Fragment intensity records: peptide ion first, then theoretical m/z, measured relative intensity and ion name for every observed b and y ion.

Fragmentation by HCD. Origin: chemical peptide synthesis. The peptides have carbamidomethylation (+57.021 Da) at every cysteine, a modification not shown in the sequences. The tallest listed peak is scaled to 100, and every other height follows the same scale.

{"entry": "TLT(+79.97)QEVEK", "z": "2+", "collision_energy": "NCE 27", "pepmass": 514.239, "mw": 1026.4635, "data": [[147.113, 35, "y_1"], [215.139, 86, "b_2"], [276.155, 24, "y_2"], [375.224, 17, "y_3"], [396.153, 9, "b_3"], [463.715, 28, "y_7(2+)"], [504.266, 24, "y_4"], [524.212, 2, "b_4"], [632.325, 38, "y_5"], [653.254, 8, "b_5"], [752.323, 3, "b_6"], [813.339, 100, "y_6"], [926.423, 7, "y_7"]]}

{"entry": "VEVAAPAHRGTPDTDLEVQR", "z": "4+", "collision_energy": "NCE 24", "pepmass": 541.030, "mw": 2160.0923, "data": [[175.119, 6, "y_1"], [201.627, 5, "y_3(2+)"], [229.118, 61, "b_2"], [266.148, 2, "y_4(2+)"], [303.178, 17, "y_2"], [322.690, 14, "y_5(2+)"], [328.187, 7, "b_3"], [380.203, 2, "y_6(2+)"], [399.224, 3, "b_4"], [402.246, 58, "y_3"], [430.727, 2, "y_7(2+)"], [434.558, 3, "b_13(3+)"], [468.241, 3, "b_14(3+)"], [470.261, 5, "b_5"], [506.583, 19, "b_15(3+)"], [531.289, 75, "y_4"], [536.767, 7, "y_9(2+)"], [544.278, 2, "b_16(3+)"], [545.294, 2, "b_11(2+)"], [564.620, 22, "y_15(3+)"], [587.291, 2, "y_10(2+)"], [588.299, 15, "y_16(3+)"], [611.978, 13, "y_17(3+)"], [644.373, 24, "y_5"], [645.001, 59, "y_18(3+)"], [651.333, 10, "b_13(2+)"], [688.015, 13, "y_19(3+)"], [693.852, 2, "y_12(2+)"], [701.857, 10, "b_14(2+)"], [759.371, 100, "b_15(2+)"], [762.382, 3, "y_13(2+)"], [797.900, 2, "y_14(2+)"], [815.913, 20, "b_16(2+)"], [846.427, 15, "y_15(2+)"], [860.447, 3, "y_7"], [880.434, 13, "b_17(2+)"], [881.945, 6, "y_16(2+)"], [917.464, 3, "y_17(2+)"]]}

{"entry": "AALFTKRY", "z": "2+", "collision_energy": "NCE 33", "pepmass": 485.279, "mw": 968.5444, "data": [[143.081, 21, "b_2"], [182.081, 41, "y_1"], [256.166, 17, "b_3"], [284.166, 2, "y_4(2+)"], [338.182, 6, "y_2"], [357.700, 28, "y_5(2+)"], [394.742, 2, "b_7(2+)"], [414.242, 36, "y_6(2+)"], [449.761, 19, "y_7(2+)"], [466.277, 16, "y_3"], [567.325, 72, "y_4"], [714.393, 100, "y_5"], [827.477, 36, "y_6"], [898.515, 4, "y_7"]]}